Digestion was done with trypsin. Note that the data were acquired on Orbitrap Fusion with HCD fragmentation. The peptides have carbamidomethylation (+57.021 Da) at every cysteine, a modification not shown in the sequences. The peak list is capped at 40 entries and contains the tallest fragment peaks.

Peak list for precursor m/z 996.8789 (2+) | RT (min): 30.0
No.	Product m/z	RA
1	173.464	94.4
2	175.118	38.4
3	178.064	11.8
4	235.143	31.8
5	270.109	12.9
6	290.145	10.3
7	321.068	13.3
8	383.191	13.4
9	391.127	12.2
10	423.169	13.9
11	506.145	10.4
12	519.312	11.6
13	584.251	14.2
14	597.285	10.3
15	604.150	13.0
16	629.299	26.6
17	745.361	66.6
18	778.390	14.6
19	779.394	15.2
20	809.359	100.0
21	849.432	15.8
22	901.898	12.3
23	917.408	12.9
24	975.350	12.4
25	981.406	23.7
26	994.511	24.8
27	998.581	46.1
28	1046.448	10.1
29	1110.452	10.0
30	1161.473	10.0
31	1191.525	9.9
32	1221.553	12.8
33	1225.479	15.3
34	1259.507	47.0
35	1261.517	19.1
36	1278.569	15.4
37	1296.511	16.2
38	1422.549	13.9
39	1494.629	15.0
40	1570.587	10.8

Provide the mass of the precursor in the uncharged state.
1991.743 Da, obtained as 2 × (m/z − 1.00728).

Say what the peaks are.
175.118 (y1); 290.145 (y2); 584.251 (y4); 809.359 (y7); 981.406 (y9); 1110.452 (y10); 1225.479 (y11); 1296.511 (y12); 1570.587 (y14); 423.169 (b3); 745.361 (y7-CH4SO); 917.408 (y9-CH4SO); 1046.448 (y10-CH4SO); 1161.473 (y11-CH4SO); 235.143 (a2); 270.109 (int GDP); 506.145 (int CCNA)

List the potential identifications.
* YVCCNADEGDPGAFM[+15.9949]DR | 0.99

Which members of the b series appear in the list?
b3.